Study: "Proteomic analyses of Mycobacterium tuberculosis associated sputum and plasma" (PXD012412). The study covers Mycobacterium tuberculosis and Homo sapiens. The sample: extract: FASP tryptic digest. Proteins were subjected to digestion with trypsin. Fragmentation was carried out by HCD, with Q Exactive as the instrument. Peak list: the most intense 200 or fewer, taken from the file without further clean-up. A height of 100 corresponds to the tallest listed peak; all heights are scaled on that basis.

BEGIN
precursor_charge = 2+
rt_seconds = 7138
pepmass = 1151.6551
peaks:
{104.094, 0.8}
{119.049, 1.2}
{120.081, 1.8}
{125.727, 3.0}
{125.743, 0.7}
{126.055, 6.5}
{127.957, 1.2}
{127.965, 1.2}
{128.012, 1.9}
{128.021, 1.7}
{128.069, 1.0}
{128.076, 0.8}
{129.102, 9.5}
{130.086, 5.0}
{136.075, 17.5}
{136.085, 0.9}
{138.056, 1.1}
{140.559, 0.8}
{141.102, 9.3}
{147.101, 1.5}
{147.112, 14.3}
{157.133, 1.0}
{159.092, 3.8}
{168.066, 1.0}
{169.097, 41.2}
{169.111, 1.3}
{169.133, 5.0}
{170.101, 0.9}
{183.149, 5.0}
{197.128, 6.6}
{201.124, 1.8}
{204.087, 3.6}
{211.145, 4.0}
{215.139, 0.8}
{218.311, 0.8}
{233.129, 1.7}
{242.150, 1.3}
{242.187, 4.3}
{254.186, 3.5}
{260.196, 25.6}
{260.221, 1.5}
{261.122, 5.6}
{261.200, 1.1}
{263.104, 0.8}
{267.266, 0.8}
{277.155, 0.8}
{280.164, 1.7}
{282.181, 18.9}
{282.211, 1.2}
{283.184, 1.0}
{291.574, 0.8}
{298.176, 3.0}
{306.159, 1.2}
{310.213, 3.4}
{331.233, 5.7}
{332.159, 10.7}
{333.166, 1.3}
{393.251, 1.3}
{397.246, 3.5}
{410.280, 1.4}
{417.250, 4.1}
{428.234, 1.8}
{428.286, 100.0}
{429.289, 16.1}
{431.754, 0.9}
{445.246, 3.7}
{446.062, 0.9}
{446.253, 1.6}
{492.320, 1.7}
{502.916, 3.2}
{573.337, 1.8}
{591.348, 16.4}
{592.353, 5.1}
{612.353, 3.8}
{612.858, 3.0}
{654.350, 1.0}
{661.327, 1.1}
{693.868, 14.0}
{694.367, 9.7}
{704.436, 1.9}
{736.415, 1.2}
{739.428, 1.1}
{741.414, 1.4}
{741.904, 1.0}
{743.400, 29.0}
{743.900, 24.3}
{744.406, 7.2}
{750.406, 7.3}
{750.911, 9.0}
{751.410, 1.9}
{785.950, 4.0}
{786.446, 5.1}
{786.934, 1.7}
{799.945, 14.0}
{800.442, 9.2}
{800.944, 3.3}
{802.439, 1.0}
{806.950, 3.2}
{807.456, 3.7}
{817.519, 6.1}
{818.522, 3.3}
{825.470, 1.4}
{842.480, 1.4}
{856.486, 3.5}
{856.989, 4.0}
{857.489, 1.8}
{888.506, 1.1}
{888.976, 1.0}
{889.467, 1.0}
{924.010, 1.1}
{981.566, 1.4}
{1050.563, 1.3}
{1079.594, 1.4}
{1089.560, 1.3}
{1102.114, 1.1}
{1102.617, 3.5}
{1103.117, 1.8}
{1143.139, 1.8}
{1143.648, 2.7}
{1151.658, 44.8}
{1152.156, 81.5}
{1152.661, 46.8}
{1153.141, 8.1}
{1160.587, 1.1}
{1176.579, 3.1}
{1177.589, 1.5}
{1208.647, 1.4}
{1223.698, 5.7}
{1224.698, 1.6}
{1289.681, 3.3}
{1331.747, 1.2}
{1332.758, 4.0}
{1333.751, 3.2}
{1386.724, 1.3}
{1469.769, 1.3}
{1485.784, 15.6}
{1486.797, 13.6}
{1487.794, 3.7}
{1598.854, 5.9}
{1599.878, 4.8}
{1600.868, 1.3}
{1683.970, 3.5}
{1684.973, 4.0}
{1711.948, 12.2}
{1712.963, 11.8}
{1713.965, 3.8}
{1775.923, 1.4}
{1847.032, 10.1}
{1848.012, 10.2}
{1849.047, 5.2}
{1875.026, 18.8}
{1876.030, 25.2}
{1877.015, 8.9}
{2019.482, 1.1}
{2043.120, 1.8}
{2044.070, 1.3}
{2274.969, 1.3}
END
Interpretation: VPISLSIDRLEFDLLYPAIK (very strong)
Elemental formula: C109H176N24O30; Error: -1.2 ppm; Share of listed intensity explained: 80%; Backbone bonds with an ion: 15 of 19; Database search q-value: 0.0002; Organism: Homo sapiens; Order not fixed by the main ion series: L5-D8, F12-D13
Peak identities: [(120.081, "imm(F)"), (129.102, "y1-H2O"), (130.086, "y1-NH3"), (136.075, "imm(Y)"), (141.102, "internal-PA-CO"), (147.112, "y1"), (169.097, "internal-PA"), (169.133, "a2"), (170.101, "internal-PA isotope"), (183.149, "internal-PI-CO"), (197.128, "b2"), (201.124, "internal-IS"), (211.145, "internal-PI"), (233.129, "internal-YP-CO"), (242.187, "y2-H2O"), (260.196, "y2"), (261.122, "internal-YP"), (261.200, "y2 isotope"), (263.104, "internal-FD"), (277.155, "internal-LY"), (280.164, "internal-PIS-H2O"), (282.181, "internal-PAI"), (283.184, "internal-PAI isotope"), (298.176, "internal-PIS"), (310.213, "b3"), (331.233, "y3"), (332.159, "internal-YPA"), (333.166, "internal-YPA isotope"), (397.246, "b4"), (428.286, "y4"), (429.289, "y4 isotope"), (445.246, "internal-LYPA"), (446.253, "internal-LYPA isotope"), (492.320, "b5-H2O"), (591.348, "y5"), (592.353, "y5 isotope"), (612.353, "b11++"), (612.858, "b11++ isotope"), (704.436, "y6"), (739.428, "y12++"), (743.400, "b13++"), (743.900, "b13++ isotope"), (744.406, "b13++ 2nd isotope"), (799.945, "b14++"), (800.442, "b14++ isotope"), (800.944, "b14++ 2nd isotope"), (807.456, "b8-H2O"), (817.519, "y7"), (818.522, "y7 isotope"), (825.470, "b8"), (856.486, "b15++"), (856.989, "b15++ isotope"), (857.489, "b15++ 2nd isotope"), (981.566, "b9"), (1079.594, "y9"), (1102.114, "y19++"), (1143.139, "precursor-NH3++"), (1143.648, "precursor-NH3++ isotope"), (1151.658, "precursor++"), (1152.156, "precursor++ isotope"), (1152.661, "precursor++ 2nd isotope"), (1208.647, "y10"), (1223.698, "b11"), (1224.698, "b11 isotope"), (1485.784, "b13"), (1486.797, "b13 isotope"), (1487.794, "b13 2nd isotope"), (1598.854, "b14"), (1683.970, "a15"), (1684.973, "a15 isotope"), (1711.948, "b15"), (1712.963, "b15 isotope"), (1713.965, "b15 2nd isotope"), (1775.923, "y15-NH3"), (1847.032, "a16"), (1875.026, "b16"), (1876.030, "b16 isotope"), (2043.120, "b18")]